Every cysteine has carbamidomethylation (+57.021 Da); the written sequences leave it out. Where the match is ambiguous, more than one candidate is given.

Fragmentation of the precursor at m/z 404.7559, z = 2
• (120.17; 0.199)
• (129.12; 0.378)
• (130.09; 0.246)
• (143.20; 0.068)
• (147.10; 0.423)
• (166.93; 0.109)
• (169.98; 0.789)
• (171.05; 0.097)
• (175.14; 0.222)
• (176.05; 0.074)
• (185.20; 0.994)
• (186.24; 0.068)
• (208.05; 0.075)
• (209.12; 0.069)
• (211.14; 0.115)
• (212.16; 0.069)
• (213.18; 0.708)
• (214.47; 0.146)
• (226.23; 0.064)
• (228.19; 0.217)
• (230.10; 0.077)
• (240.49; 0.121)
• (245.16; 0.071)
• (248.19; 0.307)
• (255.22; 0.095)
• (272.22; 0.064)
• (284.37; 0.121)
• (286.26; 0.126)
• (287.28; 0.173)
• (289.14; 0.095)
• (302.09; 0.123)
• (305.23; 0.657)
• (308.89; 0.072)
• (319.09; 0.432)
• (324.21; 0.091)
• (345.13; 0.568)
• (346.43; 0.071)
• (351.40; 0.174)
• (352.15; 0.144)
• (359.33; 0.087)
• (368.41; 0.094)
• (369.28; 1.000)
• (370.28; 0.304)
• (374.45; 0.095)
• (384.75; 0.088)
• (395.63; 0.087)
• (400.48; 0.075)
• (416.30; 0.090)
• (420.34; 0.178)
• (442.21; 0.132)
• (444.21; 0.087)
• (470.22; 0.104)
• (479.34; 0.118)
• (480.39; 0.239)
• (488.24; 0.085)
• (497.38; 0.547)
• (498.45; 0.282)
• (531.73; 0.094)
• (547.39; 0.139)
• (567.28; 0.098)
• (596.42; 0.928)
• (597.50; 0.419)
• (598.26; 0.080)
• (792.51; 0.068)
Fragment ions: 369.28 y(3), 185.20 a(2), 596.42 y(5), 213.18 b(2), 497.38 y(4), 597.50 y(5)+i, 370.28 y(3)+i, 175.14 y(1), 284.37 a(3), 255.22 y(2)-NH3, 272.22 y(2)
Suggested sequence: VLVQPPR (very strong, 99%)
Backbone bonds with an ion: 5 of 6 | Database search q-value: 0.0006 | Precursor neutral mass: 807.497 Da | Order not shown by the fragments: V1-L2

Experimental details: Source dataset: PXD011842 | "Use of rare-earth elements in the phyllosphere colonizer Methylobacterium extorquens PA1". Sample: Methylorubrum extorquens PA1. Recorded for this sample: strain: PA1; material: bacterial cells. Protease: trypsin. For these measurements the instrument was Orbitrap Fusion and fragmentation was done by HCD. Fragment m/z values are accurate only to about 0.5.